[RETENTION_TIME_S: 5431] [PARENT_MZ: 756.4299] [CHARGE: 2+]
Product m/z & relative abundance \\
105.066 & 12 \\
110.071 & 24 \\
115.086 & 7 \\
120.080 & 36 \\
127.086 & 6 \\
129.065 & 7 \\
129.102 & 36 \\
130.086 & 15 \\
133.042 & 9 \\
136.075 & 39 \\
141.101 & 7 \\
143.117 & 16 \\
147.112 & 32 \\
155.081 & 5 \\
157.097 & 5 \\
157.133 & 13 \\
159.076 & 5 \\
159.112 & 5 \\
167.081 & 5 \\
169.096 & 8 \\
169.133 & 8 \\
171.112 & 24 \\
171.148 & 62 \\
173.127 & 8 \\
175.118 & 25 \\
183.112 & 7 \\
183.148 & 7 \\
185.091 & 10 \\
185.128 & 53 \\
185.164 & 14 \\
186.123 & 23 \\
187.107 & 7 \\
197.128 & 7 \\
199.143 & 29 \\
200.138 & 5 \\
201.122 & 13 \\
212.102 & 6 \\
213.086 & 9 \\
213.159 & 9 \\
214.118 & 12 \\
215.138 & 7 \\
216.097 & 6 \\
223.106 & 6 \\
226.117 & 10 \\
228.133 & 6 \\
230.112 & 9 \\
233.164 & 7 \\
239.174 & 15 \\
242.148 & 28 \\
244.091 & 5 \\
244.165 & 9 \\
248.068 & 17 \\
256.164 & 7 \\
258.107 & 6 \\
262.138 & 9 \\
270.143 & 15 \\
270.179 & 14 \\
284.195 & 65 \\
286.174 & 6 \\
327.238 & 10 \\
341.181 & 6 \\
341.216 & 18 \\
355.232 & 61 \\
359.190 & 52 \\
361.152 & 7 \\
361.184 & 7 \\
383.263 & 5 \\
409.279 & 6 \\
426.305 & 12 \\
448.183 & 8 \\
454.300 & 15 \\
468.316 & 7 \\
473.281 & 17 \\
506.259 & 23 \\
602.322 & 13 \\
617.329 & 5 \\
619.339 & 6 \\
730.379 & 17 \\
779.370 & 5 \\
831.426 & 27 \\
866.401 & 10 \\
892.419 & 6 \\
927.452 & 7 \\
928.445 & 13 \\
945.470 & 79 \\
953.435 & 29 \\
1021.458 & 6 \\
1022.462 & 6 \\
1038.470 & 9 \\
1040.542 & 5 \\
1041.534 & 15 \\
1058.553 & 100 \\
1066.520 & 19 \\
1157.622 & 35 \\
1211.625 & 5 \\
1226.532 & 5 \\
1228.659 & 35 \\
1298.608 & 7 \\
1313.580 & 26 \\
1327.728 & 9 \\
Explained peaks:
157.133,a2+
175.118,y1+
185.128,b2+
228.133,internal IGG
242.148,internal AVA
270.179,internal VAV
284.195,b3+
327.238,a4+
341.216,internal AVAV
355.232,b4+
383.263,internal VAVL
426.305,a5+
454.300,b5+
473.281,y5+
602.322,y6+
730.379,y7+
831.426,y8+
927.452,y9-H2O+
928.445,y9-NH3+
945.470,y9+
1040.542,y10-H2O+
1041.534,y10-NH3+
1058.553,y10+
1157.622,y11+
1211.625,y12-NH3+
1228.659,y12+
1327.728,y13+
Putative IDs:
#1 LAVAVLNTQEIGGAR	almost certain
Modifications: none | Monoisotopic mass: 1510.8467 Da | Error: -1.0 ppm | Intensity explained: 43% | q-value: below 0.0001 | Source protein: Alpha-galactosidase (GLA, A0A671X670) | Position in protein: 338-352 | Protein's organism: Sparus aurata
Likely interfering peptide: VVSC[Carbamidomethyl]LSSC[Carbamidomethyl]IFPDK, charge 2, m/z 756.37; its peaks: y1+ 147.112, b2+ 199.143, y2+ 262.138, b3+ 286.174, y3+ 359.190, y4+ 506.259, y5+ 619.339, y6+ 779.370, y7+ 866.401, y8+ 953.435, y9+ 1066.520, y11+ 1313.580

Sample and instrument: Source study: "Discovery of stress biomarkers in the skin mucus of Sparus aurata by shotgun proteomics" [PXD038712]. This sample is of Sparus aurata origin. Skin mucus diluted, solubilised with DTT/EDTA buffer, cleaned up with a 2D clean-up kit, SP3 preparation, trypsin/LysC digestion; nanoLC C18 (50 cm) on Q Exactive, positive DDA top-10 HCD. Recorded for this sample: material: skin mucus; treatment: hypoxia. The digesting enzyme was trypsin. Instrument = Q Exactive.